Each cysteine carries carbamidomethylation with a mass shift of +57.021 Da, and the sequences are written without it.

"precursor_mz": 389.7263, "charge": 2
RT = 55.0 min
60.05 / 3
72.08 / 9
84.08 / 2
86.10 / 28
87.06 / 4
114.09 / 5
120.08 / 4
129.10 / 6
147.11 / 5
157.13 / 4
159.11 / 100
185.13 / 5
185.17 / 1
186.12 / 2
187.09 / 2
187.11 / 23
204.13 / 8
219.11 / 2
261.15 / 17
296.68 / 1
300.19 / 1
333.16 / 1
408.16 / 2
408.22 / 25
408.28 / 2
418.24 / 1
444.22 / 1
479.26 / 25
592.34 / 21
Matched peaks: 60.05 a1, 72.08 Imm-V, 84.08 Imm-K-17, 86.10 Imm-L/I, 120.08 Imm-F, 129.10 y1-18, 147.11 y1, 157.13 IA-28 internal, 159.11 a2, 185.13 IA internal, 186.12 y2-18, 187.11 b2, 204.13 y2, 219.11 AF internal, 261.15 y3, 296.68 y6(2+), 300.19 b3, 333.16 AFGG internal, 408.22 y4, 479.26 y5, 592.34 y6
Possible peptides:
1. SVIAFGGK [0.99]
Modified residues: none
Monoisotopic mass: 777.4385 Da
Precursor mass error: -0.6 ppm
Bond coverage: 6 of 7
Species: Bacillus atrophaeus

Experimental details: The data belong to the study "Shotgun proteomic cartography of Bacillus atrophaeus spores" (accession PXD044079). The material is from Bacillus atrophaeus ATCC 9372. Experimental condition: strain: ATCC 9372; material: spores; extract: SDS-PAGE single band, trypsin digest. The proteins underwent trypsin digestion. The measurements were made on Q Exactive HF.